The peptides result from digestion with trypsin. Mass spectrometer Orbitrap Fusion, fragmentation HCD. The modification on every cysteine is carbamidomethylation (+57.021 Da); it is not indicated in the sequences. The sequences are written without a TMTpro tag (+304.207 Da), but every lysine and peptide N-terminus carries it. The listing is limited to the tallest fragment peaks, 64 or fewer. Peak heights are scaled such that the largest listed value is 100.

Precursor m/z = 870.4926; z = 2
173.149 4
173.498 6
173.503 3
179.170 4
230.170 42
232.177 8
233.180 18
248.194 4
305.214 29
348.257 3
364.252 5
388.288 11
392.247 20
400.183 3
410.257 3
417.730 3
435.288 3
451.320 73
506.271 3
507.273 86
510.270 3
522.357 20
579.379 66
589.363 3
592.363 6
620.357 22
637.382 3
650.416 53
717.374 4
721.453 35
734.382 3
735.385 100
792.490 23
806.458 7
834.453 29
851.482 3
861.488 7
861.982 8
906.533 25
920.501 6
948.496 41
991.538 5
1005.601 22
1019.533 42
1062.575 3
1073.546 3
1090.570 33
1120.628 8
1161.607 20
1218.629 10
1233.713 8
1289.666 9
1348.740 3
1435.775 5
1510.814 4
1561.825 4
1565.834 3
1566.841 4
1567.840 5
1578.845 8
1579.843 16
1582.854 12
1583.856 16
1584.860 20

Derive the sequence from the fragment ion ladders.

A neutral mass of 1738.971 Da follows from the precursor at m/z 870.4926 with charge 2+.

The y series is read from the C-terminus and starts from water plus a proton (19.018):
y1 451.320: +432.302 = K(+304.21)
y2 522.357: +71.037 = A
y3 579.379: +57.022 = G
y4 650.416: +71.037 = A
y5 721.453: +71.037 = A
y6 792.490: +71.037 = A
y7 906.533: +114.043 = N
y8 1005.601: +99.068 = V
y9 1120.628: +115.027 = D
y10 1233.713: +113.085 = L/I
y11 1348.740: +115.027 = D
The whole peptide (MH+) lies 391.24 above the last y ion, matching S with the terminal +304.21

b ladder, read from the N-terminal end, beginning with a proton (1.007):
b1 392.247: +391.240 = S with the terminal +304.21
b2 507.273: +115.026 = D
b3 620.357: +113.084 = L/I
b4 735.385: +115.028 = D
b5 834.453: +99.068 = V
b6 948.496: +114.043 = N
b7 1019.533: +71.037 = A
b8 1090.570: +71.037 = A
b9 1161.607: +71.037 = A
b10 1218.629: +57.022 = G
b11 1289.666: +71.037 = A
From the last b ion to the whole peptide (MH+ - H2O): 432.30 = K(+304.21)

matched_peptide = SDIDVNAAAGAK; calculated_mass = 1738.971 Da. These steps cannot tell L from I.

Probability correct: 99%
Annotated peaks: b(4) at 735.385 | b(2) at 507.273 | y(1) at 451.320 | y(3) at 579.379 | y(4) at 650.416 | b(7) at 1019.533 | b(6) at 948.496 | y(5) at 721.453 | b(8) at 1090.570 | tag ion at 305.214 | b(5) at 834.453 | y(7) at 906.533 | y(6) at 792.490 | b(3) at 620.357 | y(8) at 1005.601 | y(2) at 522.357 | b(1) at 392.247 | b(9) at 1161.607 | b(10) at 1218.629 | b(11) at 1289.666 | y(9) at 1120.628 | precursor-NH3^2+ at 861.982 | y(10) at 1233.713 | a(5) at 806.458 | precursor-H2O^2+ at 861.488 | a(3) at 592.363 | a(6) at 920.501 | a(7) at 991.538 | a(1) at 364.252 | b(4)-H2O at 717.374 | internal DVNA at 400.183 | b(8)-NH3 at 1073.546 | a(8) at 1062.575 | y(11) at 1348.740